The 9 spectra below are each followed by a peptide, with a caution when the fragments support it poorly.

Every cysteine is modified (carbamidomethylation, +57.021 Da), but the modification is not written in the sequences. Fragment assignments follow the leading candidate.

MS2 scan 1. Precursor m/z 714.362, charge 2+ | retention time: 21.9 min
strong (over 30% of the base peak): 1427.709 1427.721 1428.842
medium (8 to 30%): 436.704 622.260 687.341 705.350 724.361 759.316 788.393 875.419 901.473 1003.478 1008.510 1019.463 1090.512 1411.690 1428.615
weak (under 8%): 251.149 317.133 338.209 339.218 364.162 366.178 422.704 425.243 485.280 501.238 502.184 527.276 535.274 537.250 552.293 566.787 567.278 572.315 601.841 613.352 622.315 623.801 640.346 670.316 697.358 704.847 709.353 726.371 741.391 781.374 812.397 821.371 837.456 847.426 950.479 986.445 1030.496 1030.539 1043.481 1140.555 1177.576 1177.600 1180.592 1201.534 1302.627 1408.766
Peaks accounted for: {"1427.721": "parent", "687.341": "y7", "788.393": "y8", "705.350": "parent-H2O²⁺", "901.473": "y9", "741.391": "b6", "1030.496": "y10", "640.346": "b5", "1177.576": "y11", "670.316": "y7-NH3", "251.149": "b2"}
Assignment: HLFEITPGGATER
Match probability: 0.90
Alternatives: nothing close
Matched intensity: 33%
Cleavages seen: 5 of 12
Source protein: Rho GTPase-activating protein 22 (Arhgap22, Q8BL80)

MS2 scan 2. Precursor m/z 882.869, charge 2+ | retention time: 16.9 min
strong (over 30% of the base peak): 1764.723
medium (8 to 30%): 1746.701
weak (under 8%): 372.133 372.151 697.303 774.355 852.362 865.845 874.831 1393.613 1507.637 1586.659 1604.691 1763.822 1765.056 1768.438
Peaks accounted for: {"1764.723": "parent", "1507.637": "y14", "372.133": "b3", "1393.613": "y13", "1604.691": "y15", "697.303": "y13²⁺"}
Assignment: CPNTLDSCSAQDGSPR
Match probability: 0.60
Alternatives: nothing close

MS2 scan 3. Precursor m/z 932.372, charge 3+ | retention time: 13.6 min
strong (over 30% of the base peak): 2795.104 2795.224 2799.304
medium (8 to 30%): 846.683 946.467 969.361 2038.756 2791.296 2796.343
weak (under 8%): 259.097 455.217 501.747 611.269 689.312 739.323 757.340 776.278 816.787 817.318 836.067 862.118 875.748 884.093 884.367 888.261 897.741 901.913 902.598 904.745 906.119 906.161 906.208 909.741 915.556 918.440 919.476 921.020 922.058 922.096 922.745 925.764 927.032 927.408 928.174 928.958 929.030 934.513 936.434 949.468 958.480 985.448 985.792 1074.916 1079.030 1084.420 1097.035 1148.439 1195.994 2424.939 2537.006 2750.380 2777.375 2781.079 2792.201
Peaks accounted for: {"2795.104": "parent", "2038.756": "y18", "969.361": "y17²⁺", "2537.006": "y22", "757.340": "b6", "501.747": "y9²⁺", "985.448": "y9-NH3", "1074.916": "y19-H2O²⁺", "611.269": "b5-H2O", "259.097": "b2", "739.323": "b6-H2O", "817.318": "y14-NH3²⁺"}
Assignment: EELEQQTDGDCDEEDDDKDGEVPK
Match probability: 0.60
Alternatives: nothing close

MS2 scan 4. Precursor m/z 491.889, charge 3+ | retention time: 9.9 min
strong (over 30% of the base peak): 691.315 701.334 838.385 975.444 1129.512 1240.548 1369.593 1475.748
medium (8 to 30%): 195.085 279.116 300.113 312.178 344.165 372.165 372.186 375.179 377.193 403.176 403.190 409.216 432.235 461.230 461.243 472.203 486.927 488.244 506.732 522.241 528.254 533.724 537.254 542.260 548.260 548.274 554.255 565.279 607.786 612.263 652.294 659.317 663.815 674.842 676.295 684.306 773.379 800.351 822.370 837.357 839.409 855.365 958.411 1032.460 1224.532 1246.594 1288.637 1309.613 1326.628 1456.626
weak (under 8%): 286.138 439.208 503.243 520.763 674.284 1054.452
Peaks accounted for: {"1240.548": "y10-H2O", "1129.512": "y9", "838.385": "y6", "691.315": "y5", "1369.593": "y11-NH3", "975.444": "y7", "528.254": "y4", "1032.460": "y8", "312.178": "y2", "958.411": "y7-NH3", "439.208": "int(PGHF)", "674.284": "y5-NH3"}
Assignment: SQEPGHFYSEHR
Match probability: 0.99
Alternatives: nothing close
Matched intensity: 42%
Cleavages seen: 7 of 11
Source protein: Angiomotin (Amot, Q8VHG2)

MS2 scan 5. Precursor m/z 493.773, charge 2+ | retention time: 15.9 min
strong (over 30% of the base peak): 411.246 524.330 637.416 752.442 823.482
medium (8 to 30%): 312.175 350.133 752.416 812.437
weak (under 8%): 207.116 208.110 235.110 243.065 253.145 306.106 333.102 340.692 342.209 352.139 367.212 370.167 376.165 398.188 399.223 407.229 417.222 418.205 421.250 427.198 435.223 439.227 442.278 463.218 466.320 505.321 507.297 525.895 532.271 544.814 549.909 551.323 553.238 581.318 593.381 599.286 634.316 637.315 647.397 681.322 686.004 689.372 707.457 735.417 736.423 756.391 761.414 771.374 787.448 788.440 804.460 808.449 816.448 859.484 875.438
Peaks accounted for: {"752.442": "y6", "524.330": "y4", "823.482": "y7", "411.246": "y3", "637.416": "y5", "350.133": "b3", "812.437": "b7", "312.175": "y2", "235.110": "b2", "463.218": "b4", "507.297": "y4-NH3", "435.223": "a4", "735.417": "y6-NH3", "207.116": "a2"}
Assignment: YADIIVHR
Match probability: 0.99
Alternatives: nothing close
Matched intensity: 64%
Cleavages seen: 7 of 7
Source protein: Exosome complex exonuclease RRP44 (Dis3, Q9CSH3)

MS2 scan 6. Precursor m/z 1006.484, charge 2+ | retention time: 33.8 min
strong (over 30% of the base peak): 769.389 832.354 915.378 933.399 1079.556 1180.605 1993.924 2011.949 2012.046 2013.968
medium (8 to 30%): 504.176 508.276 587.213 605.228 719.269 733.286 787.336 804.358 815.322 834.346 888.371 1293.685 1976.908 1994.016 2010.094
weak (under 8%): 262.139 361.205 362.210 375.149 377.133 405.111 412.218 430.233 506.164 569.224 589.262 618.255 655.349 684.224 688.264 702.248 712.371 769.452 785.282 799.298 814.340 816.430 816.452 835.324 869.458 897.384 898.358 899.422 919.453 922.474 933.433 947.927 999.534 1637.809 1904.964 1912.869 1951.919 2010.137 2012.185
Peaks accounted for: {"1079.556": "y10", "2011.949": "parent", "1180.605": "y11", "933.399": "b8", "769.389": "y7", "832.354": "b7", "915.378": "b8-H2O", "815.322": "b7-NH3", "504.176": "b4", "719.269": "b6", "508.276": "y4", "1293.685": "y12", "804.358": "a7", "587.213": "b5-H2O", "605.228": "b5", "712.371": "y6", "702.248": "b6-NH3", "430.233": "int(TNLT)", "262.139": "y2", "899.422": "y16²⁺", "405.111": "int(DCE)", "655.349": "y5", "1912.869": "y17", "361.205": "y3", "947.927": "y17-H2O²⁺", "814.340": "b7-H2O", "1637.809": "y15", "412.218": "int(TPNV)"}
Assignment: VDCETNLTPNVGGFFVDK
Match probability: 0.99
Alternatives: nothing close
Matched intensity: 62%
Cleavages seen: 14 of 17
Source protein: Endoplasmic reticulum protein SC65 (P3h4, Q8K2B0)

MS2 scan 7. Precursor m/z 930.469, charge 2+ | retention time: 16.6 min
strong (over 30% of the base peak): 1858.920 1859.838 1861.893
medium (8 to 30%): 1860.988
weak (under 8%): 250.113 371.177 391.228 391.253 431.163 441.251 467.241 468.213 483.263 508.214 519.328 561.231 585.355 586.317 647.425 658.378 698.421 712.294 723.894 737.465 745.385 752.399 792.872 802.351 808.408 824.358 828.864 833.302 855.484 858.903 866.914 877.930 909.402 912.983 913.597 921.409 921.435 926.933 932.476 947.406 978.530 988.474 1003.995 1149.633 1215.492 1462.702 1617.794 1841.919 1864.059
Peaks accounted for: {"745.385": "y13²⁺", "647.425": "y5", "712.294": "b6", "978.530": "y8", "391.228": "y3", "519.328": "y4", "371.177": "b3"}
Assignment: (-17.03)-QKMPEDGLSEDKKPFK
Match probability: 0.90
Alternatives: nothing close
Matched intensity: 6%
Cleavages seen: 6 of 15
Source protein: Caldesmon 1 (Cald1, E9QA15)

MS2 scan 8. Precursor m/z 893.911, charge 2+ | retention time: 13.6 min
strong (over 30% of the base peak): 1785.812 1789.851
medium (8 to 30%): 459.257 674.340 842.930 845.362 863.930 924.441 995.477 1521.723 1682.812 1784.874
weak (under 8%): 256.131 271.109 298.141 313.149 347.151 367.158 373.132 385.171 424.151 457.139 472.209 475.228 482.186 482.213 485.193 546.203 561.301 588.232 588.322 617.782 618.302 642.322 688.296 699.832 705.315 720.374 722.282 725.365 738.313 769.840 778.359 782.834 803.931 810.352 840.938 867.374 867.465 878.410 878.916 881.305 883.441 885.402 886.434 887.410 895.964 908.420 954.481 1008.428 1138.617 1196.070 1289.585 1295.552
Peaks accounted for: {"459.257": "y5", "995.477": "y10", "924.441": "y9", "674.340": "y7", "845.362": "b9-H2O", "385.171": "b4-H2O", "1008.428": "b10-H2O", "298.141": "b3-H2O", "885.402": "parent-NH3²⁺", "705.315": "b7"}
Assignment: DLSSNSTSAYSSQPGSAK
Match probability: 0.90
Alternatives: nothing close
Matched intensity: 19%
Cleavages seen: 5 of 17
Source protein: Putative E3 ubiquitin-protein ligase UNKL (Unkl, Q5FWH2)

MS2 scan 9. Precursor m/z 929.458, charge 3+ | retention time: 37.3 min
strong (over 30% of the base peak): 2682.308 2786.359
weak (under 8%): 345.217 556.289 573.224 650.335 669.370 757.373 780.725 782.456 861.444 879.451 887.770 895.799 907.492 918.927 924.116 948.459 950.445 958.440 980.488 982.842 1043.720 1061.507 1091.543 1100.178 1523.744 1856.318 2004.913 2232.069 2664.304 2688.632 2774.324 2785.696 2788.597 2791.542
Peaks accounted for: {"2786.359": "parent", "782.456": "b7", "2004.913": "y16", "669.370": "b6", "556.289": "b5", "861.444": "y6-NH3"}
Assignment: FISAHLIPESDNPEDDKVYFFFR
Match probability: 0.60
Alternatives: nothing close

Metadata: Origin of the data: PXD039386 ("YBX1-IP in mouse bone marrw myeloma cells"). Source species: Mus musculus. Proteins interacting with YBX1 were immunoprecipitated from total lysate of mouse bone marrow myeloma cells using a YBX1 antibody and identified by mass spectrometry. The sample: material: bone marrow myeloma cells; treatment: immunoprecipitation with anti-YBX1 antibody; extract: YBX1 immunoprecipitate, in-gel trypsin digest. Proteins were proteolysed with trypsin. Peptides were fragmented with CID and the spectra were recorded on Q Exactive HF.